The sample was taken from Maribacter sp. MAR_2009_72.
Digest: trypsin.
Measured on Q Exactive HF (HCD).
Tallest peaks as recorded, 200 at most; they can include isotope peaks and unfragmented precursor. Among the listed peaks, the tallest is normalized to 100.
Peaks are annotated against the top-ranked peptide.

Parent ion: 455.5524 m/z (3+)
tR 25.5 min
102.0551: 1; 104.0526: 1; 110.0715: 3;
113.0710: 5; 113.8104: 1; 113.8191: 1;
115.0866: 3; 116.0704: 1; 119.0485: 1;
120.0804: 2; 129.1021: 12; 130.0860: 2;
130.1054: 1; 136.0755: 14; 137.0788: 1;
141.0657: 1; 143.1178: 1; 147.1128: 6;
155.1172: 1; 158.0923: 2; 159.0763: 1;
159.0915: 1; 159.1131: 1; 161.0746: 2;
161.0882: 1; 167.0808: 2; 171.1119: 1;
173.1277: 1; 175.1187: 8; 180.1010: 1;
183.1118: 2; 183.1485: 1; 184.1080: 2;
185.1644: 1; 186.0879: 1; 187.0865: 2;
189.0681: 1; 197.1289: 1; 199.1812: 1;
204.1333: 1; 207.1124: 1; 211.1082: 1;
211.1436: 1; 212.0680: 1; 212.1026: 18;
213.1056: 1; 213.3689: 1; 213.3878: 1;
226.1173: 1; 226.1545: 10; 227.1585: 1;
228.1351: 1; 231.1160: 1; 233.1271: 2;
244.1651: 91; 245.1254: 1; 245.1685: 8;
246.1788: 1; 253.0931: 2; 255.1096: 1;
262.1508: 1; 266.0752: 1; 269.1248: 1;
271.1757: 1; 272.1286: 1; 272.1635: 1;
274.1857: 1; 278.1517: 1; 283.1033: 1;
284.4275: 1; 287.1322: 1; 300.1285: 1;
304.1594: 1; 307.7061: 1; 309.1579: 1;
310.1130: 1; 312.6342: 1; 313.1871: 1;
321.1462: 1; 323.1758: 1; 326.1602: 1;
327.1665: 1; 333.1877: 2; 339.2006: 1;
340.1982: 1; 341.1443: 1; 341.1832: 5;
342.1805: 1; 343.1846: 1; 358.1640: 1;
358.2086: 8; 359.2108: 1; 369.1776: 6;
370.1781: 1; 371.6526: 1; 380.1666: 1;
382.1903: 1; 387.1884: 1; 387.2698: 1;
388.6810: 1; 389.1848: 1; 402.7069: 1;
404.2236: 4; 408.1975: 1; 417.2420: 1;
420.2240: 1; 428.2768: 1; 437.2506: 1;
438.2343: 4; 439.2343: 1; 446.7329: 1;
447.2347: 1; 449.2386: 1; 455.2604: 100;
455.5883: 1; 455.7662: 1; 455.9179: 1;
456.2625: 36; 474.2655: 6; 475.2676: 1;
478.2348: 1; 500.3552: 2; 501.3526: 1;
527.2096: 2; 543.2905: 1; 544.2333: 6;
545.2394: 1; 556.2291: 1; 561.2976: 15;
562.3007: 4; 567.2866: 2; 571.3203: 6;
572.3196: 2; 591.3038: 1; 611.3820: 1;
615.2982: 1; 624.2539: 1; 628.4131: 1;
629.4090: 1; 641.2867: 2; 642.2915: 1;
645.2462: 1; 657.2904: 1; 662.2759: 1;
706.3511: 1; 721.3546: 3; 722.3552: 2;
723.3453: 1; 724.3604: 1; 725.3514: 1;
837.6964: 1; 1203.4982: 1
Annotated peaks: 175.1187 = y1, 304.1594 = y2, 417.2420 = y3, 474.2655 = y4, 561.2976 = y5, 724.3604 = y6, 544.2333 = b5, 641.2867 = b6, 321.1462 = b6²⁺, 158.0923 = y1-NH3, 287.1322 = y2-NH3, 543.2905 = y5-H2O, 706.3511 = y6-H2O, 527.2096 = b5-NH3, 624.2539 = b6-NH3, 312.6342 = b6-NH3²⁺, 159.0763 = a2, 102.0551 = E immonium, 136.0755 = Y immonium, 137.0788 = Y immonium 13C, 475.2676 = y4 13C, 545.2394 = b5 13C, 562.3007 = y5 13C, 642.2915 = b6 13C
Suggested sequence: GEKDNPYSGIER, 99%
Error: -1.1 ppm
Matched intensity: 14%
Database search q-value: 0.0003
Precursor neutral mass: 1363.635 Da